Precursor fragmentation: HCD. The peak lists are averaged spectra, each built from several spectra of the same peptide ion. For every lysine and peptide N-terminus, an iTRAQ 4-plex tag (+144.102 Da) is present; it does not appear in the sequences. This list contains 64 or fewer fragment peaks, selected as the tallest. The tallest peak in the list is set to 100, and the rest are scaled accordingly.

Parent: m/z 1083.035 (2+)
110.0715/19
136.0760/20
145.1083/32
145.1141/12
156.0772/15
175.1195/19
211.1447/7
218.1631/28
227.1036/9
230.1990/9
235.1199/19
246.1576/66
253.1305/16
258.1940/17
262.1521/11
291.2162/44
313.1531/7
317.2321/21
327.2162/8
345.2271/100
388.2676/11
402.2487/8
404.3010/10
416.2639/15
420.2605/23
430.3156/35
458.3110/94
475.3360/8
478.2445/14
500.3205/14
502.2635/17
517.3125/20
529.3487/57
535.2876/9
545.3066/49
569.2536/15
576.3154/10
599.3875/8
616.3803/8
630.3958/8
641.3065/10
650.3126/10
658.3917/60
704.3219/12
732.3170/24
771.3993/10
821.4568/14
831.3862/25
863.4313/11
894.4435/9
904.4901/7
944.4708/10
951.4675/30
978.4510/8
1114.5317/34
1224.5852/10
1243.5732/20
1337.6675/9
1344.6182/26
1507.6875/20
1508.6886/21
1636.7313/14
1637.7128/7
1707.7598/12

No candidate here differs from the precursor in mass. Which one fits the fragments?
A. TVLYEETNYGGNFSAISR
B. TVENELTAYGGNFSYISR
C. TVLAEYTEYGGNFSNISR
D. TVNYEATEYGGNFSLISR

Option C. Matching the b and y ions to the spectrum gives 6 for A, 4 for B, 17 for C and 4 for D.

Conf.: near certain, 99%
Peak labels: 136.0760 = imm. Y | 145.1083 = intact tag | 175.1195 = y1 | 218.1631 = a1 | 246.1576 = b1 | 262.1521 = y2 | 317.2321 = a2 | 327.2162 = b2-18 | 345.2271 = b2 | 430.3156 = a3 | 458.3110 = b3 | 529.3487 = b4 | 576.3154 = y5 | 630.3958 = a5 | 658.3917 = b5 | 821.4568 = b6 | 894.4435 = y8 | 904.4901 = b7-18 | 951.4675 = y9 | 1114.5317 = y10 | 1243.5732 = y11 | 1344.6182 = y12 | 1507.6875 = y13 | 1508.6886 = y13 M+1 | 1636.7313 = y14 | 1637.7128 = y14 M+1 | 1707.7598 = y15